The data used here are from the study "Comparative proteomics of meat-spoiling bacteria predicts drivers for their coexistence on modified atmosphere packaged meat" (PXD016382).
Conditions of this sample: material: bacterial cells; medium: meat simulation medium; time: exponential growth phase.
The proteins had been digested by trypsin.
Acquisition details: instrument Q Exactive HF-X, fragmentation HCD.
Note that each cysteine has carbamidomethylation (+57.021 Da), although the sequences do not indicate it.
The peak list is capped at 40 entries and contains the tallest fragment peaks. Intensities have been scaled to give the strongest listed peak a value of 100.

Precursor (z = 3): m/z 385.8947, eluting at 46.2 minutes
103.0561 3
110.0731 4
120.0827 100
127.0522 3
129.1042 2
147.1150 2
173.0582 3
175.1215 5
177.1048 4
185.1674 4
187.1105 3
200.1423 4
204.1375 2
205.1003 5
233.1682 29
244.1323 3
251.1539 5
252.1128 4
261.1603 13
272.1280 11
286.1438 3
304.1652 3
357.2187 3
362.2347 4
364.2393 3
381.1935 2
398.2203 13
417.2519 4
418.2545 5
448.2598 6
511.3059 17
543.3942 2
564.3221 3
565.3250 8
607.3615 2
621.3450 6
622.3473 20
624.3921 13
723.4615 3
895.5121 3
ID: FIGDVILHNK (prob. 99%)
Modified residues: none; Calculated mass: 1154.6448 Da; Precursor mass error: +15.1 ppm; Matched intensity: 74%; Backbone bonds with an ion: 7 of 9; Neutral mass: 1154.662 Da; Residues the ladder does not order: F1-I2, G3-D4
Peak labels:
103.0561 3 ?
110.0731 4 immonium H
120.0827 100 immonium F
127.0522 3 ?
129.1042 2 y1-H2O
147.1150 2 y1
173.0582 3 internal-GD
175.1215 5 ?
177.1048 4 ?
185.1674 4 ?
187.1105 3 ?
200.1423 4 ?
204.1375 2 ?
205.1003 5 ?
233.1682 29 a2
244.1323 3 y2-NH3
251.1539 5 internal-LH
252.1128 4 internal-HN
261.1603 13 b2
272.1280 11 internal-GDV
286.1438 3 internal-IGD
304.1652 3 ?
357.2187 3 ?
362.2347 4 y6 2+
364.2393 3 internal-ILH
381.1935 2 y3-NH3
398.2203 13 y3
417.2519 4 ?
418.2545 5 ?
448.2598 6 b8 2+
511.3059 17 y4
543.3942 2 ?
564.3221 3 ?
565.3250 8 ?
607.3615 2 y5-NH3
621.3450 6 ?
622.3473 20 ?
624.3921 13 y5
723.4615 3 y6
895.5121 3 b8